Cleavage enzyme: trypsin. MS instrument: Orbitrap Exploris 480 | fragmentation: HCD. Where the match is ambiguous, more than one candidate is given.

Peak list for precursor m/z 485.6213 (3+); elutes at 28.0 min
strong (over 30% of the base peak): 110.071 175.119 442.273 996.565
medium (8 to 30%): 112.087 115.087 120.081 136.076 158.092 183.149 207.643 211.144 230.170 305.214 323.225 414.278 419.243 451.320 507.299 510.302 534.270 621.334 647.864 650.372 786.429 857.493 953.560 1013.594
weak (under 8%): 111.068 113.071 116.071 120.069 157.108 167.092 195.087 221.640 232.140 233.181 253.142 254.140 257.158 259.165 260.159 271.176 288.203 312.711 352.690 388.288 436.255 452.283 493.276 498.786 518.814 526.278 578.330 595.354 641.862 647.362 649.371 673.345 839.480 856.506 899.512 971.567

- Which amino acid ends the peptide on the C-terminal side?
  Arginine (R).

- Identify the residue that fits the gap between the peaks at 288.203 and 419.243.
  It works out to 131.040, which fits methionine (M) (residue mass 131.040).

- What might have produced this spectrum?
  [TMTpro]-HPLIRDMLR (0.99)

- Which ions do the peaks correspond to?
  m/z 175.119: y1
m/z 288.203: y2
m/z 419.243: y3
m/z 534.270: y4
m/z 1013.594: y8
m/z 507.299: y8++
m/z 442.273: b1
m/z 221.640: b1++
m/z 518.814: b6++
m/z 157.108: y1-H2O
m/z 158.092: y1-NH3
m/z 271.176: y2-NH3
m/z 673.345: y5-NH3
m/z 786.429: y6-NH3
m/z 899.512: y7-NH3
m/z 996.565: y8-NH3
m/z 498.786: y8-NH3++
m/z 510.302: b6-NH3++
m/z 414.278: a1
m/z 183.149: int(PL-CO)
m/z 211.144: int(PL)
m/z 595.354: int(PLIRD)
m/z 110.071: imm. H
m/z 112.087: imm. R-NH3
m/z 305.214: tag ion

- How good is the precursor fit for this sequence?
  Expected m/z 485.6244; deviation -6.3 ppm.

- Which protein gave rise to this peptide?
  Putative endoplasmin-like protein (HSP90B2P, Q58FF3), residues 330 to 338; the same sequence is also encoded elsewhere (other genes: 1).

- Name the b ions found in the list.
  b1 and b6.